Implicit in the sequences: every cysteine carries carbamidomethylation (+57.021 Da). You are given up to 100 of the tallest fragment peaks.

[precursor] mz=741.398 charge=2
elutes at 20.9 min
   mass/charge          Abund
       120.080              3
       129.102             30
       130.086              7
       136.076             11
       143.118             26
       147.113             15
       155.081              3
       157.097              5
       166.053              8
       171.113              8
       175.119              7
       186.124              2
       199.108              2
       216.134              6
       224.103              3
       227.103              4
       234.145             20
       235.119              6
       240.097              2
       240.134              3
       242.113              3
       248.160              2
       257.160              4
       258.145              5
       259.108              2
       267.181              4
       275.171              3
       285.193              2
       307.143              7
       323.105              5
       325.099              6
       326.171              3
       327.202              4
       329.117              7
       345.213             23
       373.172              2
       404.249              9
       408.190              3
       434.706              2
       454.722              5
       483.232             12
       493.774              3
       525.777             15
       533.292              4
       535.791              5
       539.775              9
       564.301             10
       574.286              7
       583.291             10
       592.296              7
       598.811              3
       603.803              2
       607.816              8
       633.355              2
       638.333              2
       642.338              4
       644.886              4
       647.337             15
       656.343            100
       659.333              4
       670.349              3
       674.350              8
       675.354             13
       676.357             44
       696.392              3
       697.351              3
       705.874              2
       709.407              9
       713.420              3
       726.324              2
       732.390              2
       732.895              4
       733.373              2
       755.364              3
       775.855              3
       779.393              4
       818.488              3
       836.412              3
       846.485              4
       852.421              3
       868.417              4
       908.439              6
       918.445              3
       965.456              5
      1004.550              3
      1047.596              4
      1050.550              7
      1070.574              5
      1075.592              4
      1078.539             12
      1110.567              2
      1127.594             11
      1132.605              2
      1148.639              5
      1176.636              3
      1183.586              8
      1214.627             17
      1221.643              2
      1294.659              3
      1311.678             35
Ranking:
1. AVPSGPFRHEGLSK - 0.99
Modified residues: none | Observed mass: 1480.781 Da | Residues the ladder does not order: P6-F7, G11-L12
Peaks accounted for:
120.080,imm F
129.102,y1-18
130.086,y1-17
143.118,a2
147.113,y1
155.081,internal GP
171.113,b2
216.134,y2-18
224.103,internal PSG-18
234.145,y2
240.134,internal GLS-18
242.113,internal PSG
258.145,internal GLS
404.249,y4
533.292,y5
535.791,y9^2
539.775,b10^2
564.301,y10^2
598.811,y11-18^2
607.816,y11^2
638.333,b7-18
642.338,internal PSGPFR
647.337,y12-18^2
656.343,b7
659.333,b13-18^2
670.349,y6
705.874,y13^2
732.390,precursor-18^2
732.895,precursor-18^2 M+1
1050.550,a10
1070.574,y9
1078.539,b10
1110.567,y10-17
1127.594,y10
1214.627,y11
1294.659,y12-17
1311.678,y12

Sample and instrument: The sample analysed here came from Homo sapiens. Precursor fragmentation: HCD.